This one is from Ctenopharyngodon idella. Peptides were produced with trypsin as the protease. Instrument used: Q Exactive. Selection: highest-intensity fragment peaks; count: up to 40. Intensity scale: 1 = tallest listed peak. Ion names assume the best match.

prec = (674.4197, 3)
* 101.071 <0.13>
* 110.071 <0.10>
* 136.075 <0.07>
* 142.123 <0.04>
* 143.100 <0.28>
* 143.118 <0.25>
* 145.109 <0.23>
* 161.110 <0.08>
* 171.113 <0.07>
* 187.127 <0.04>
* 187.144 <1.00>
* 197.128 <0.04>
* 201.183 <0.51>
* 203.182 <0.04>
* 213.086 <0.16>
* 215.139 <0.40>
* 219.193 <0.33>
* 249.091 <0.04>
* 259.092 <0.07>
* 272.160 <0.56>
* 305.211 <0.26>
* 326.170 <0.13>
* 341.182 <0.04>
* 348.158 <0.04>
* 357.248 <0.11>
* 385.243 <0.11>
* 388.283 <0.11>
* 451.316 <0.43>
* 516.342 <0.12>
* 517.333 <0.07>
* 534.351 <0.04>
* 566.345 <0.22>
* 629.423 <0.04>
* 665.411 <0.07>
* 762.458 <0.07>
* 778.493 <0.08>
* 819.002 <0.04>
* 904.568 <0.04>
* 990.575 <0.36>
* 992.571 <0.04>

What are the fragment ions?
y1 (451.316), y2 (566.345), y3 (665.411), y4 (778.493), y6 (990.575), y8^2 (762.458), y9^2 (819.002), b2 (215.139), b3 (272.160), b4 (385.243), b7^2 (516.342), b2-18 (197.128), a2 (187.144), a4 (357.248), internal-LG-28 (143.118), internal-LG (171.113), internal-PD (213.086), internal-PDL (326.170), internal-TK[+304.2054] (534.351), intact tag (305.211)

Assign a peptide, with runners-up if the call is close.
TLGILTK[+304.2054]PDLVDK[+304.2054] (confidence 0.85); else TIGILTK[+304.2054]PDLVDK[+304.2054] (confidence 0.15)
The I/L forms fit the peaks equally well.

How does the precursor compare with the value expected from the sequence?
Theoretical m/z = 674.4204, thus error = -1.0 ppm.